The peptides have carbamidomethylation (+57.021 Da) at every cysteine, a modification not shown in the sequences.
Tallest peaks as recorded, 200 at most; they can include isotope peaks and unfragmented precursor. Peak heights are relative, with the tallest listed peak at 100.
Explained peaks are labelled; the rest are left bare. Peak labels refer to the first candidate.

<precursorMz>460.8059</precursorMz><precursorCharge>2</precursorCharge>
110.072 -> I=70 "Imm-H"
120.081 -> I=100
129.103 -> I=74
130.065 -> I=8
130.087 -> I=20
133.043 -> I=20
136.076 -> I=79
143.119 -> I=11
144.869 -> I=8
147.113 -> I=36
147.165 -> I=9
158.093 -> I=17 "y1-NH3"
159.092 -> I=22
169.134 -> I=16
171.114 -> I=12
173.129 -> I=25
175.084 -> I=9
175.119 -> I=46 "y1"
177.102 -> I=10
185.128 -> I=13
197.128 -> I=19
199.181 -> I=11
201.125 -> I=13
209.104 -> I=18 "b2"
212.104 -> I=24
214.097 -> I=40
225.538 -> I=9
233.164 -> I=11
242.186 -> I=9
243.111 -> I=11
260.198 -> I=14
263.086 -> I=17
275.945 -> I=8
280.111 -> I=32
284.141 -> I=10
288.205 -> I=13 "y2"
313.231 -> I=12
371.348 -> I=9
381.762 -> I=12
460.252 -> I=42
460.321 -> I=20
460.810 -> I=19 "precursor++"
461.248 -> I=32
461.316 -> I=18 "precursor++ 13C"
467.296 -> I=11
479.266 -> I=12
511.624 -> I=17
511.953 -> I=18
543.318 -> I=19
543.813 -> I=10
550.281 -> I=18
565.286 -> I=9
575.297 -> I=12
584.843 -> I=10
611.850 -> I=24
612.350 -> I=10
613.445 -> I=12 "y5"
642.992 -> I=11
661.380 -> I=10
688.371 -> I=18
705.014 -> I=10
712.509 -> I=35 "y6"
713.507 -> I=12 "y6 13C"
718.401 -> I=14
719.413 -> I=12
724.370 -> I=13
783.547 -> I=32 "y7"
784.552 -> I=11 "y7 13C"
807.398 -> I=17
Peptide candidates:
1. HAVLVLLR [0.95]
Mods: none
Formula: C43H77N13O9
Precursor error: +0.6 ppm
Explained intensity: 22%
Backbone bonds with an ion: 5 of 7
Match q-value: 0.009
Measured neutral mass: 919.597 Da
Stretches of unproven order: L4-L6

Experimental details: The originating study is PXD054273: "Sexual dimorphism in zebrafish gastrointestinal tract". organism=Danio rerio. Experimental condition: material: gastrointestinal tract. Peptides were produced with trypsin as the protease. Fragmentation by HCD; spectra measured on Q Exactive HF.